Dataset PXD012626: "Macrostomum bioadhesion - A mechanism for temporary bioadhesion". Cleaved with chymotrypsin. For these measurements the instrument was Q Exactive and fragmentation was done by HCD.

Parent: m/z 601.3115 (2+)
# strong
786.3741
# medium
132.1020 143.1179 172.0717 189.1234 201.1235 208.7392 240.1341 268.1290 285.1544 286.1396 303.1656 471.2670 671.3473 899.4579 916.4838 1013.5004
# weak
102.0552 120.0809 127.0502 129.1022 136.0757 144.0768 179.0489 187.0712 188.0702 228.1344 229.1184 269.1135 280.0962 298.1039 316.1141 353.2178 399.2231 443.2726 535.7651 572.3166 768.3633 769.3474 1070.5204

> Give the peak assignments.
y1 (132.1020) | y2 (189.1234) | y3 (303.1656) | b4 (471.2670) | b6 (671.3473) | b7 (786.3741) | b8 (899.4579) | b9 (1013.5004) | b10 (1070.5204) | b10(2+) (535.7651) | y3-H2O (285.1544) | y3-NH3 (286.1396) | y4-NH3 (399.2231) | b7-H2O (768.3633) | b7-NH3 (769.3474) | a4 (443.2726) | internal-NG-CO (144.0768) | internal-NG (172.0717) | internal-AD (187.0712) | internal-VE-CO (201.1235) | internal-IN (228.1344) | internal-VE (229.1184) | internal-EAD-H2O (298.1039) | internal-EAD (316.1141) | imm E (102.0552)

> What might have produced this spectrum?
RQSVEADINGL
P(correct): 0.99

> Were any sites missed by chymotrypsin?
None were missed.

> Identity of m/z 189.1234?
m/z: 189.1234 | Ion: y2 | Description: the last 2 residues (GL), charge 1+